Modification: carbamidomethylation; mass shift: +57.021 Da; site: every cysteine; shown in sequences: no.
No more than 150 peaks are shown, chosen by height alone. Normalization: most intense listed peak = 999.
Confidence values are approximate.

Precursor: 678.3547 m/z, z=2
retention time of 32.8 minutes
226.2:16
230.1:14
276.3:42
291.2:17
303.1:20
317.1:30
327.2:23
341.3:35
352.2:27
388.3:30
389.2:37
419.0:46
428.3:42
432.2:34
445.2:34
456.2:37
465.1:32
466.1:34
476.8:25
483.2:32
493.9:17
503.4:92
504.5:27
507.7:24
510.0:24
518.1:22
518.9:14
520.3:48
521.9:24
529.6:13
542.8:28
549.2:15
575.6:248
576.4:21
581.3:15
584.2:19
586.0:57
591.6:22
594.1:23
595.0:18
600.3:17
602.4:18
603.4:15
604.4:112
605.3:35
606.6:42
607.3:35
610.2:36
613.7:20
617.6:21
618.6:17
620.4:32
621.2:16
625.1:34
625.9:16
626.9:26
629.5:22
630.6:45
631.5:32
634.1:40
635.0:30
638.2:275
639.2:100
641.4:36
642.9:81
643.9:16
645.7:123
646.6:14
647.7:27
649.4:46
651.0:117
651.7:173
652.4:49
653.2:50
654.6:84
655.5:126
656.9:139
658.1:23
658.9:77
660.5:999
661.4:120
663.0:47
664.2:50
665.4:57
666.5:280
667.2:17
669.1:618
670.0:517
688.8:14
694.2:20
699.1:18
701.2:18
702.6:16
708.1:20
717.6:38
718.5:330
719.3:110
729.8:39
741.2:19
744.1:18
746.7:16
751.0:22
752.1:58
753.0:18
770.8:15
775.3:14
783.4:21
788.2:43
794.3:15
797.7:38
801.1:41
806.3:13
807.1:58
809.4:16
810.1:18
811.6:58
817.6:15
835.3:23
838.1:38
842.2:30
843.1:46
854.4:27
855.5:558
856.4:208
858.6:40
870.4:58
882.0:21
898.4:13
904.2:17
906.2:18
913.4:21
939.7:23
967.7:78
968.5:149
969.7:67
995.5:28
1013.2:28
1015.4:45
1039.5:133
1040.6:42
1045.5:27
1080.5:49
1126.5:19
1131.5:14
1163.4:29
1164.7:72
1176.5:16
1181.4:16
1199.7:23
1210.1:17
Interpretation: STQALHNTNLTR (prob. 99%)
Formula: C55H94N20O20 | Precursor error: -0.4 ppm | Intensity explained: 37% | Backbone bonds with an ion: 8 of 11 | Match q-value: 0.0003 | Protein match: Potassium/sodium hyperpolarization-activated cyclic nucleotide-gated channel 1 (Hcn1, Q9JKB0) | Organism: Rattus norvegicus | Order taken from the database: S1-Q3, T11-R12
Annotation: 276.3 y2+ | 317.1 b3+ | 388.3 b4+ | 389.2 y3+ | 483.2 b5-H2O+ | 503.4 y4+ | 504.5 y4+ 13C | 575.6 y10-H2O++ | 604.4 y5+ | 605.3 y5+ 13C | 620.4 b6-H2O+ | 621.2 b6-H2O+ 13C | 638.2 b6+ | 639.2 b6+ 13C | 669.1 parent-H2O++ | 718.5 y6+ | 719.3 y6+ 13C | 855.5 y7+ | 856.4 y7+ 13C | 968.5 y8+ | 969.7 y8+ 13C | 1039.5 y9+ | 1040.6 y9+ 13C | 1080.5 b10+ | 1164.7 b11-NH3+

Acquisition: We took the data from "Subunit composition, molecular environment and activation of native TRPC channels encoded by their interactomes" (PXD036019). Species in the dataset: Mus musculus and Rattus norvegicus. Conditions of this sample: material: brain plasma membrane-enriched fraction; extract: solubilised in ComplexioLyte CL-91. Protein digestion was performed with trypsin. Fragments were measured at unit resolution, so match them within 0.5 m/z.